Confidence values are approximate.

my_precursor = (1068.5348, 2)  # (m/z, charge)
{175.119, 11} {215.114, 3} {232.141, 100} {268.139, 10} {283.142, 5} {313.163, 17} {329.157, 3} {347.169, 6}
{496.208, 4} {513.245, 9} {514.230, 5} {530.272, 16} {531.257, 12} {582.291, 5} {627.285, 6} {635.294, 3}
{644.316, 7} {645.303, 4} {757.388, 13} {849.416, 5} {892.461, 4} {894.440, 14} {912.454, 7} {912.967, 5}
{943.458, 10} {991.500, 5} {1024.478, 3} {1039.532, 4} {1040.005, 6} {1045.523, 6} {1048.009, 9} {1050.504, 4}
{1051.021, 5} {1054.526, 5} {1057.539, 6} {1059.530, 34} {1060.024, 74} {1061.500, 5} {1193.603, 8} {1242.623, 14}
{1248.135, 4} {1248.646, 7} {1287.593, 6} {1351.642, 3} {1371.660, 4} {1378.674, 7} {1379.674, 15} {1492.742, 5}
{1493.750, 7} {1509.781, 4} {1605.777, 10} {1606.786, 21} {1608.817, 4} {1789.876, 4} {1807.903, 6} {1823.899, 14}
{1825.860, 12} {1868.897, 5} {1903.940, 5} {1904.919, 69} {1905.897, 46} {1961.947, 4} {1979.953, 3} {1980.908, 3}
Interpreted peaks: y1 at 175.119 | y2-NH3 at 215.114 | y2 at 232.141 | PGQ internal at 283.142 | b2 at 313.163 | y3-NH3 at 329.157 | y5-NH3 at 513.245 | y5 at 530.272 | PGQGLE internal at 582.291 | y6-NH3 at 627.285 | b6-NH3 at 635.294 | y6 at 644.316 | y7 at 757.388 | b8 at 894.440 | y17^2 at 912.454 | y9 at 943.458 | p-H2O^2 at 1059.530 | p-NH3^2 at 1060.024 | b10 at 1193.603 | y11 at 1242.623 | y12 at 1371.660 | b12 at 1379.674 | b13 at 1492.742 | b13+i at 1493.750 | b14 at 1606.786 | y17 at 1823.899 | b17 at 1904.919 | b18 at 1961.947
Possible sequences: {"[Formyl]-QRPGQGLEWIGEINPSNGR": "85%", "something unlisted": "15%"}
Monoisotopic mass: 2135.0508 Da | Bonds covered: 9 of 18 | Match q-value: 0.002 | Order not shown by the fragments: Q1-R2, P3-L7, W9-I10, G11-E12, P15-N17

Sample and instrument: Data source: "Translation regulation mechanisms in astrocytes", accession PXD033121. The sample was taken from Mus musculus. Proteolysis was carried out with trypsin. Run on Q Exactive HF, fragmented with HCD.